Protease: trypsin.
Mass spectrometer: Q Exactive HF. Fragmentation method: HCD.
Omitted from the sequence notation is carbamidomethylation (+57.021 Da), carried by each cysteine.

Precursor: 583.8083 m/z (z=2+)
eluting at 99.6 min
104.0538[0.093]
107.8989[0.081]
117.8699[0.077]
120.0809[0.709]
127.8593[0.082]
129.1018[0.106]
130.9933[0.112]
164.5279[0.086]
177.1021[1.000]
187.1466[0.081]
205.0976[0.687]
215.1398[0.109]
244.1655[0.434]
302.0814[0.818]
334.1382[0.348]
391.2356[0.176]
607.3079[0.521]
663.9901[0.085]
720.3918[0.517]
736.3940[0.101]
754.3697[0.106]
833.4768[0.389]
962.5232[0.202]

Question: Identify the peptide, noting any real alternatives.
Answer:
* GFEILTDFPK: 0.99

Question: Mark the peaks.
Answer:
177.1021,a2
120.0809,imm(F)
205.0976,b2
607.3079,y5
720.3918,y6
244.1655,y2
833.4768,y7
334.1382,b3
962.5232,y8
391.2356,y3
215.1398,internal-LT
129.1018,y1-H2O